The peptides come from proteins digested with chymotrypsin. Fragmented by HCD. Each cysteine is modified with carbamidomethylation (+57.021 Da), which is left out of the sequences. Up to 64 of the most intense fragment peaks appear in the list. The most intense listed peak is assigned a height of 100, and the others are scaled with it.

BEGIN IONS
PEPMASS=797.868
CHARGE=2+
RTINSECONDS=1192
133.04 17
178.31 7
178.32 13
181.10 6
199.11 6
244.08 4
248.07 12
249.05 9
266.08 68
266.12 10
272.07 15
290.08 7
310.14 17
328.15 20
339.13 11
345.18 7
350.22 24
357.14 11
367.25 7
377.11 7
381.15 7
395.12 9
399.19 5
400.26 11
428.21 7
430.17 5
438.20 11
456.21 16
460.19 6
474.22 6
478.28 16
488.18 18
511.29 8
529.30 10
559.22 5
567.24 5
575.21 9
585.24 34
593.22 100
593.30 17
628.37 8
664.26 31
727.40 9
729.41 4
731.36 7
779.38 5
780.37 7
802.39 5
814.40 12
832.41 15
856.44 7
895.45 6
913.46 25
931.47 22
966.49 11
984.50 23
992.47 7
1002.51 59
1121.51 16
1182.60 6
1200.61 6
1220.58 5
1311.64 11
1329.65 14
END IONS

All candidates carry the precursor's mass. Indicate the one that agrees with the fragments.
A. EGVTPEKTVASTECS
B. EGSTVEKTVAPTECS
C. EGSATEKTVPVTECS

The peptide is EGSTVEKTVAPTECS (B). In terms of matched b and y ions, the counts are 4 for A, 14 for B and 4 for C.

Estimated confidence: secure, 99%
Annotation: 593.22: y_5 | 266.08: y_2 | 1002.51: b_10 | 664.26: y_6 | 913.46: b_9-H2O | 984.50: b_10-H2O | 931.47: b_9 | 328.15: PTE internal | 488.18: PTEC internal | 133.04: imm(C(cam)) | 310.14: PTE-H2O internal | 1121.51: y_10 | 456.21: b_5-H2O | 272.07: EC-H2O internal | 832.41: b_8 | 1329.65: b_13 | 248.07: y_2-H2O | 814.40: b_8-H2O | 357.14: b_4-H2O | 1311.64: b_13-H2O | 400.26: KTVA internal | 575.21: y_5-H2O | 395.12: y_3 | 377.11: y_3-H2O | 992.47: y_9 | 731.36: b_7 | 290.08: EC internal | 345.18: GSTV internal | 1200.61: b_12 | 474.22: b_5 | 199.11: PT internal | 181.10: PT-H2O internal | 1182.60: b_12-H2O | 399.19: APTE internal | 1220.58: y_11